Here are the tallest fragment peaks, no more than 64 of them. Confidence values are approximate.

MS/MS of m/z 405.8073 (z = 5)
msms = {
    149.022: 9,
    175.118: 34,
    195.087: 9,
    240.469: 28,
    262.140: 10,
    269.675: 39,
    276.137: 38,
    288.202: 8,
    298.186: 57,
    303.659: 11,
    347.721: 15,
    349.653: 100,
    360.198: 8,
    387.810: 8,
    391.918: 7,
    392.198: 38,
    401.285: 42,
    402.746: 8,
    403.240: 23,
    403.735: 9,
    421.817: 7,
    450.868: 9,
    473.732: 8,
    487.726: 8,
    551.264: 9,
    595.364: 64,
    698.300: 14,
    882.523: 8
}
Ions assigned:
175.12 → y1 +R
288.20 → y2 +L
401.29 → y3 +L
269.68 → y4^2+ +H
595.36 → y5 +G
298.19 → y5^2+
347.72 → y6^2+ +V
551.26 → b4
276.14 → b4^2+
698.30 → b5 +M(ox)
349.65 → b5^2+
487.73 → b7^2+ +IY
195.09 → int(GH)
Putative peptide: HREQM(ox)IYNDQVGHLLR
Estimated confidence: confident, 99%
Could also be: none found
Calculated monoisotopic mass: 2024.0010 Da; Precursor error: -0.4 ppm; Explained intensity: 69%; Cleavages seen: 9 of 15; Taxon: Xenopus laevis; Neutral mass: 2024.000 Da

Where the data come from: Taxonomy: Xenopus laevis. Proteins were subjected to digestion with trypsin. Mass spectrometer: Q Exactive Plus.